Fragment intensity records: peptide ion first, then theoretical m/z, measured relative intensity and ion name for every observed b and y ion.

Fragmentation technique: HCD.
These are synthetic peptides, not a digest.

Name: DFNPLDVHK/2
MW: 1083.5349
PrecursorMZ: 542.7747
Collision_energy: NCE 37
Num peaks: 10
147.1128 90 y1
263.1026 40 b2
284.1717 66 y2
354.7056 22 y6++
377.1456 5 b3
383.2401 24 y3
498.2671 35 y4
611.3511 10 y5
708.4039 100 y6
822.4468 8 y7

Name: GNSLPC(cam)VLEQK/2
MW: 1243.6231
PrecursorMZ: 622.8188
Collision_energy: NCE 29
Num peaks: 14
147.1128 6 y1
259.1037 51 b3
275.1714 5 y2
372.1878 10 b4
404.2140 5 y3
437.2286 17 y7++
469.2405 2 b5
493.7706 4 y8++
517.2980 6 y4
616.3665 4 y5
728.3396 2 b7
776.3971 6 y6
873.4499 100 y7
986.5339 6 y8

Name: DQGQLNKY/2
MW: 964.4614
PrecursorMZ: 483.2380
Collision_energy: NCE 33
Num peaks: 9
182.0812 77 y1
244.0928 100 b2
301.1143 25 b3
310.1761 83 y2
424.2191 54 y3
429.1729 12 b4
537.3031 37 y4
665.3617 8 y5
722.3832 90 y6

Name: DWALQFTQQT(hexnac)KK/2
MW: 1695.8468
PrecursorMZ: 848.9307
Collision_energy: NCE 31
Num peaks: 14
147.1128 7 y1
275.2078 6 y2
302.1135 64 b2
373.1506 100 b3
486.2347 21 b4
614.2933 8 b5
707.3934 1 y4
761.3617 9 b6
835.4520 1 y5
936.4996 3 y6
1083.5681 8 y7
1118.5265 5 b9
1211.6266 6 y8
1324.7107 3 y9

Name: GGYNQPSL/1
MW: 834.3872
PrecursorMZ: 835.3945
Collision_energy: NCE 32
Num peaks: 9
115.0502 3 b2
219.1339 32 y2
278.1135 70 b3
316.1867 100 y3
392.1565 64 b4
444.2453 3 y4
520.2150 53 b5
617.2678 6 b6
704.2998 3 b7

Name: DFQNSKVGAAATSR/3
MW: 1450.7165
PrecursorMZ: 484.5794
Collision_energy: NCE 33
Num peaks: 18
175.1190 9 y1
262.1510 7 y2
263.1026 16 b2
363.1987 27 y3
391.1612 4 b3
430.7511 11 y9++
434.2358 41 y4
474.2671 11 y10++
505.2729 37 y5
531.2885 23 y11++
576.3100 17 y6
592.2361 4 b5
595.3178 12 y12++
633.3315 100 y7
732.3999 51 y8
860.4948 5 y9
876.4210 1 b8
947.5269 5 y10

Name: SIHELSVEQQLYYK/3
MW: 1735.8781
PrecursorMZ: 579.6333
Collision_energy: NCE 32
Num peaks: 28
147.1128 51 y1
201.1234 9 b2
310.1761 100 y2
334.1741 6 b6++
338.1823 43 b3
357.6947 2 y5++
383.7083 3 b7++
421.7240 2 y6++
448.2296 7 b8++
467.2249 85 b4
473.2395 78 y3
512.2589 7 b9++
576.2882 4 b10++
579.2955 2 y9++
580.3090 51 b5
586.3235 48 y4
632.8303 2 b11++
667.3409 59 b6
714.3821 28 y5
766.4094 11 b7
825.4303 26 y13++
842.4407 26 y6
895.4520 15 b8
971.4833 19 y7
1023.5106 4 b9
1070.5516 1 y8
1151.5691 3 b10
1264.6532 1 b11

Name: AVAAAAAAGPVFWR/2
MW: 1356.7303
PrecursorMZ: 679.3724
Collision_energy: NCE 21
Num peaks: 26
171.1128 7 b2
175.1190 4 y1
242.1499 14 b3
313.1870 22 b4
361.1983 8 y2
384.2242 32 b5
455.2613 41 b6
487.7640 1 y9++
508.2667 9 y3
523.2825 2 y10++
526.2984 51 b7
558.8011 3 y11++
594.3196 5 y12++
597.3355 48 b8
654.3569 18 b9
704.3879 35 y5
761.4093 100 y6
832.4464 52 y7
850.4781 2 b11
903.4835 39 y8
974.5207 33 y9
997.5466 2 b12
1045.5577 16 y10
1116.5948 4 y11
1183.6259 1 b13
1187.6320 4 y12